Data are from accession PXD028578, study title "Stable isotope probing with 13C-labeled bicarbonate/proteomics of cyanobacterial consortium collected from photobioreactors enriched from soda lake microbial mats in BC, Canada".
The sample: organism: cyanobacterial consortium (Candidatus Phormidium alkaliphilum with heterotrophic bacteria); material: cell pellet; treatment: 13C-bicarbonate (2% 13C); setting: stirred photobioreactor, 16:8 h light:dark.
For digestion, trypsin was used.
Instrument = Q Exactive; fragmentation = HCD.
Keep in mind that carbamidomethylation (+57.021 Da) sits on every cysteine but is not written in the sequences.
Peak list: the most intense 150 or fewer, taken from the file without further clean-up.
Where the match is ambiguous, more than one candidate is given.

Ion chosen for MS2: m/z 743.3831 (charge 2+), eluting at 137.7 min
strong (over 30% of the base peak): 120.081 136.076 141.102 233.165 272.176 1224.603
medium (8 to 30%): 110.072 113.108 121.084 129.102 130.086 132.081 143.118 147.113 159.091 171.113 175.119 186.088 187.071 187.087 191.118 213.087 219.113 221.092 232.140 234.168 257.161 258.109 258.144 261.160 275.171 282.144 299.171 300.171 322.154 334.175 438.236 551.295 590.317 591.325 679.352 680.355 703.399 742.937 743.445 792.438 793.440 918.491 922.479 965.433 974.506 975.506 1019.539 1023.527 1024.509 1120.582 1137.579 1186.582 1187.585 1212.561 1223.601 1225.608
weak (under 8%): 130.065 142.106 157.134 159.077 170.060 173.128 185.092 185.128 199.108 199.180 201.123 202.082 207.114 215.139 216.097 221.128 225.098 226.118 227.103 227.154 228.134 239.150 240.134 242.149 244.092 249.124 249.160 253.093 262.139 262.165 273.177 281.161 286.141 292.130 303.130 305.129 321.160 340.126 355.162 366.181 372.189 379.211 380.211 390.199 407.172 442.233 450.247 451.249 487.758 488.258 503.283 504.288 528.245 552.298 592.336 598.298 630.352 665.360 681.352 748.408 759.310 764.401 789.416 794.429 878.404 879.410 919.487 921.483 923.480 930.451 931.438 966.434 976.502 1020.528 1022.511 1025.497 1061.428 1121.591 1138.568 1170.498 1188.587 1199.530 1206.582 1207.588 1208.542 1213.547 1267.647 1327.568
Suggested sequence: AFFTTSQLSLQDK [99%]
Chemical formula: C67H104N16O22; Precursor error: +0.4 ppm; Intensity explained: 21%; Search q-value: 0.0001; Precursor neutral mass: 1484.752 Da
Peak annotations:
  120.081 immonium F
  121.084 immonium F+i
  129.102 y1-H2O
  130.086 y1-NH3
  147.113 y1
  191.118 a2
  219.113 b2
  262.139 y2
  366.181 b3
  372.189 y3-H2O
  390.199 y3
  503.283 y4
  504.288 y4+i
  590.317 y5
  703.399 y6
  918.491 y8
  919.487 y8+i
  1019.539 y9
  1120.582 y10
  1121.591 y10+i
  1207.588 b11-NH3
  1267.647 y11